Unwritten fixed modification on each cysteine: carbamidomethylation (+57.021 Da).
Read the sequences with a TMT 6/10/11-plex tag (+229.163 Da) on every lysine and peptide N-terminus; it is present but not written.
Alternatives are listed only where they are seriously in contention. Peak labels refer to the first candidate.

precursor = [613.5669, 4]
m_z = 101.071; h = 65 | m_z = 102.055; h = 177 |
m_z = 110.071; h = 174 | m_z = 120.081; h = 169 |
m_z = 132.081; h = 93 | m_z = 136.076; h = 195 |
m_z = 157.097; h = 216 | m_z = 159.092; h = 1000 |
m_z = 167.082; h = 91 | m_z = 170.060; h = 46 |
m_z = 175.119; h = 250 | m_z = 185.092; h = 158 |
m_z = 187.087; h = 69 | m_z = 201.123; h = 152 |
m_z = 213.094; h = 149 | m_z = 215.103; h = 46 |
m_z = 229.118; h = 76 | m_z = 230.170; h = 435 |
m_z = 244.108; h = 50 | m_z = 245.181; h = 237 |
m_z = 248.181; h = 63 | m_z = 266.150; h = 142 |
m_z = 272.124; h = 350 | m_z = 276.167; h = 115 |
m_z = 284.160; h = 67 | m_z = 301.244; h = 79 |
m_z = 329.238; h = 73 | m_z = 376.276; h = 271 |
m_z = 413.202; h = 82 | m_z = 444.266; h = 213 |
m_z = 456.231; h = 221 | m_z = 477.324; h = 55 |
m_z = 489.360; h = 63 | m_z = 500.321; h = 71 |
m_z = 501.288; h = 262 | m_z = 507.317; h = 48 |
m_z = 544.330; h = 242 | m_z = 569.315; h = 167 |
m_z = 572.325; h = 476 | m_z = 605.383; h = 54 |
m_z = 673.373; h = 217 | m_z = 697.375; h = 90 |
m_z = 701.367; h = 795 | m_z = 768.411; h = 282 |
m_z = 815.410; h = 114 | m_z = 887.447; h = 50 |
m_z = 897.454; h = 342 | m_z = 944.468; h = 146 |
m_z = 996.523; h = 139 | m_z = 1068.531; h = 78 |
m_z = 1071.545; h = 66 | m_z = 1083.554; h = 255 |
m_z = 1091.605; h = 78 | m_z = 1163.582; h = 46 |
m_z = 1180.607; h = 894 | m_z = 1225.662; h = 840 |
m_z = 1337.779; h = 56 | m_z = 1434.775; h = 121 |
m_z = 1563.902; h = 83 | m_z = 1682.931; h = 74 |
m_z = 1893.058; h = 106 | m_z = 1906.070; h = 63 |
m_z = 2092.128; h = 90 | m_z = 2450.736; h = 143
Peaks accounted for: Q immonium = 101.07; E immonium = 102.06; H immonium = 110.07; internal GV = 157.10; W immonium = 159.09; internal PS-H2O = 167.08; y1 = 175.12; internal PS = 185.09; internal DL-CO = 201.12; internal VD = 215.10; internal DL = 229.12; intact tag = 230.17; internal WG = 244.11; internal PSV-H2O = 266.15; internal GVD = 272.12; internal PSV = 284.16; a1 = 301.24; b1 = 329.24; internal DLPS = 413.20; b2 = 444.27; y4 = 456.23; b3 = 501.29; a4 = 544.33; y5 = 569.32; b4 = 572.33; a5 = 673.37; y6 = 697.38; b5 = 701.37; y7 = 768.41; b6 = 887.45; y8 = 897.45; b7 = 944.47; y9 = 996.52; y10 = 1083.55; y11-NH3 = 1163.58; y11 = 1180.61
Best candidate: VDGAEWGVDLPSVEAQLGSHR
ID confidence: confident, 99%
PTMs: only the fixed ones
Theoretical neutral mass: 2450.2393 Da
Mass error: -0.3 ppm
Backbone bonds with an ion: 16 of 20
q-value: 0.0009
From protein: Plectin (PLEC, Q15149)
Residues: 676-696
Species: Homo sapiens
Precursor neutral mass: 2450.238 Da
Order not fixed by the main ion series: V8-L10, G18-H20

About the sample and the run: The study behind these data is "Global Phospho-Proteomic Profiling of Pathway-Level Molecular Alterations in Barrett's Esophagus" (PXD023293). Taxonomy: Homo sapiens. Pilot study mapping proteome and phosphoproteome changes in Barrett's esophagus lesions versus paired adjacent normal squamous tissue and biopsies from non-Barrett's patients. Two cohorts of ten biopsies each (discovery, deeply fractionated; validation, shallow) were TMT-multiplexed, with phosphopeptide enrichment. Sample conditions: material: esophageal biopsy; multiplexed: Barrett's esophagus, paired adjacent normal and non-Barrett's control biopsies. The digesting enzyme was trypsin. Acquisition was done on Q Exactive HF-X. The peak lists were processed by MaxQuant, which moves fragments of known charge to their 1+ m/z.